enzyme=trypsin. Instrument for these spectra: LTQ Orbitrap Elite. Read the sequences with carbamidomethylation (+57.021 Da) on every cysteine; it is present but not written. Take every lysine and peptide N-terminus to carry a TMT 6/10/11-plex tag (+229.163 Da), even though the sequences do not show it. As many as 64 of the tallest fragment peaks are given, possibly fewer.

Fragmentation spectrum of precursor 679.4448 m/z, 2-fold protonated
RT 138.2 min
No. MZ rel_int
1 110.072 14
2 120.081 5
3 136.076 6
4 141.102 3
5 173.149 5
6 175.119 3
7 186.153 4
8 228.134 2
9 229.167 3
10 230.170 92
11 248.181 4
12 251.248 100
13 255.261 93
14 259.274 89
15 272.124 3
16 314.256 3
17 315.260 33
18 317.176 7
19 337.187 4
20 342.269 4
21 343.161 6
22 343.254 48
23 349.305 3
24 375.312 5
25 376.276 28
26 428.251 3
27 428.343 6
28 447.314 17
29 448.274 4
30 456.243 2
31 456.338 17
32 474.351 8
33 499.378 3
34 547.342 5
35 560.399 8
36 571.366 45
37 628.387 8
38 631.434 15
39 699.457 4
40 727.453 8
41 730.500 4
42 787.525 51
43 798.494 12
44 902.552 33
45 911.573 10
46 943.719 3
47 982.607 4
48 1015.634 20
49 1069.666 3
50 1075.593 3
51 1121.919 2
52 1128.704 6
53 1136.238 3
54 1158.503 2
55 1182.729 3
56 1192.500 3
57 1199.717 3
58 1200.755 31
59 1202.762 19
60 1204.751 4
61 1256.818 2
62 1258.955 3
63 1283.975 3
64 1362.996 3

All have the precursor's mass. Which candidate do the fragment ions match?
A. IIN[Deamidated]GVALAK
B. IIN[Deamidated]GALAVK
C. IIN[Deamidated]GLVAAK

Answer: A (IIN[Deamidated]GVALAK).

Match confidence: 99%
Peak identities: 228.13 internal GVA | 230.17 whole tag | 272.12 internal N[Deamidated]GV | 315.26 a1 | 343.16 internal N[Deamidated]GVA | 343.25 b1 | 376.28 y1 | 428.34 a2 | 447.31 y2 | 456.34 b2 | 560.40 y3 | 571.37 b3 | 628.39 b4 | 631.43 y4 | 699.46 a5 | 727.45 b5 | 730.50 y5 | 787.53 y6 | 798.49 b6 | 902.55 y7 | 911.57 b7 | 982.61 b8 | 1015.63 y8